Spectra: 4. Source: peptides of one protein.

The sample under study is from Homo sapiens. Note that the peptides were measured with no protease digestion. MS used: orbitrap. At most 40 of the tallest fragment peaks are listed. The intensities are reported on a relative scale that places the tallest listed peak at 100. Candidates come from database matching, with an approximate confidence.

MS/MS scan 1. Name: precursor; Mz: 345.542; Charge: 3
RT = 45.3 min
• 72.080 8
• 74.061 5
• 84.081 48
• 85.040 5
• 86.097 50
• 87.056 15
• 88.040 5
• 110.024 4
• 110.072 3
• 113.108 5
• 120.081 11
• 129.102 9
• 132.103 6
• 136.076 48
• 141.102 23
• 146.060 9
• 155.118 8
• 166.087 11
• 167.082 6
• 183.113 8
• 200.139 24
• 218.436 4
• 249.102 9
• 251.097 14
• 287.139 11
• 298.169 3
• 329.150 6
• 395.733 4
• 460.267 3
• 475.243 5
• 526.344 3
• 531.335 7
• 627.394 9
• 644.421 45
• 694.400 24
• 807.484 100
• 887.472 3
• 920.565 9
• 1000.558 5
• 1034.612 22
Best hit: NIYTRRVL
Conf.: 98%
Other candidates: none
Explained peaks:
132.103 y1 +L
644.421 y5
807.484 y6 +Y
920.565 y7 +I
526.344 y4-NH3
627.394 y5-NH3
395.733 y6-NH3++
87.056 a1
200.139 a2
1034.612 p
72.080 V immonium
74.061 T immonium
86.097 L/I immonium
136.076 Y immonium

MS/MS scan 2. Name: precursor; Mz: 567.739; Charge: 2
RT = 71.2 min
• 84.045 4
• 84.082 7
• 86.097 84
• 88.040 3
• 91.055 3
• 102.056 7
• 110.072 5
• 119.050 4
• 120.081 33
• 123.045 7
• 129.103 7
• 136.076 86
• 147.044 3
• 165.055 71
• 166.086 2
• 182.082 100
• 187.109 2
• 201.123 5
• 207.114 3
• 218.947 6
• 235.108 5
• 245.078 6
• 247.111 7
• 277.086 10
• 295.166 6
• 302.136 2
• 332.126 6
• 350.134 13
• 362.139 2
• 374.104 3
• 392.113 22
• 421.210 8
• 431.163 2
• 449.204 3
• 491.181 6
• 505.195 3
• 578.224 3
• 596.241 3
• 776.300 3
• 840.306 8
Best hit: FSDVM[Oxidation]EDLY
Conf.: 99%
Other candidates: none
Explained peaks:
182.082 y1 +Y
295.166 y2 +L
235.108 b2 +FS
350.134 b3 +D
449.204 b4 +V
596.241 b5 +M[Oxidation]
840.306 b7 +ED
332.126 b3-H2O
578.224 b5-H2O
207.114 a2
421.210 a4
245.078 int. ED
247.111 int. VM[Oxidation]
277.086 int. M[Oxidation]E
302.136 int. SDV
362.139 int. DVM[Oxidation]
374.104 int. M[Oxidation]ED-H2O
392.113 int. M[Oxidation]ED
491.181 int. DVM[Oxidation]E
505.195 int. M[Oxidation]EDL
84.045 E-H2O immonium
86.097 L/I immonium
88.040 D immonium
102.056 E immonium
120.081 F immonium
136.076 Y immonium

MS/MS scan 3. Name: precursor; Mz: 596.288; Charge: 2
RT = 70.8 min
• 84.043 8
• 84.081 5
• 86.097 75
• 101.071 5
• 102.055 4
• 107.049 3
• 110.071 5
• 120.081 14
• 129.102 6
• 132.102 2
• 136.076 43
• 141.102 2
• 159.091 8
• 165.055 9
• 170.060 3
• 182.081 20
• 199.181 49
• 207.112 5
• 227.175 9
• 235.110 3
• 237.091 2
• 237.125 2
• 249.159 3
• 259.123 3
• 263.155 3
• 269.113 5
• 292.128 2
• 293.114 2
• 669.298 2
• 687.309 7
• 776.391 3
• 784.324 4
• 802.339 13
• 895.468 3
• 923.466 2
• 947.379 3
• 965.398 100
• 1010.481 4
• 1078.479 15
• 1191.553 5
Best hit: IIYDRDFSY
Conf.: 99%
Other candidates: none
Explained peaks:
182.081 y1 +Y
269.113 y2 +S
687.309 y5 +RDF
802.339 y6 +D
965.398 y7 +Y
1078.479 y8 +I
227.175 b2 +II
776.391 b6
923.466 b7 +F
669.298 y5-H2O
784.324 y6-H2O
947.379 y7-H2O
199.181 a2
895.468 a7
207.112 int. FS-CO
235.110 int. FS
86.097 L/I immonium
120.081 F immonium
136.076 Y immonium

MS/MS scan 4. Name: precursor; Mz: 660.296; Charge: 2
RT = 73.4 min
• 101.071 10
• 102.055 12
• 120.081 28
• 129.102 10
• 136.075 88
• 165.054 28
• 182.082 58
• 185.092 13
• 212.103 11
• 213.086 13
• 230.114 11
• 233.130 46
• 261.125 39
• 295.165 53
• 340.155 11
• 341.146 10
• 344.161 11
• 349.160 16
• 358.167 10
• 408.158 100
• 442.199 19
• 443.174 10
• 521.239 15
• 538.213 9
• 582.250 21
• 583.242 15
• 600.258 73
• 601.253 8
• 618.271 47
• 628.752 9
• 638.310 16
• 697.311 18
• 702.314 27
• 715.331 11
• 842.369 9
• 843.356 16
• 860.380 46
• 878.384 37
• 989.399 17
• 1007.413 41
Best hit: QTETGTPYM[Oxidation]LY
Conf.: 99%
Other candidates: none
Explained peaks:
182.082 y1 +Y
295.165 y2 +L
442.199 y3 +M[Oxidation]
702.314 y5 +PY
860.380 y7 +GT
230.114 b2 +QT
618.271 b6
715.331 b7 +P
878.384 b8 +Y
842.369 y7-H2O
212.103 b2-H2O
213.086 b2-NH3
341.146 b3-H2O
443.174 b4-NH3
600.258 b6-H2O
601.253 b6-NH3
697.311 b7-H2O
1007.413 b9-H2O
101.071 a1
233.130 int. PY-CO
261.125 int. PY
408.158 int. PYM[Oxidation]
521.239 int. PYM[Oxidation]L
102.055 E immonium
136.075 Y immonium

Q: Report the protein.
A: Ribonucleoside-diphosphate reductase large subunit (RRM1, P23921).

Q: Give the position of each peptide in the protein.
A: FSDVMEDLY (94-102), IIYDRDFSY (135-143), QTETGTPYMLY (397-407), NIYTRRVL (623-630).

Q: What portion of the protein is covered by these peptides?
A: 5% coverage, from 37 of 792 residues.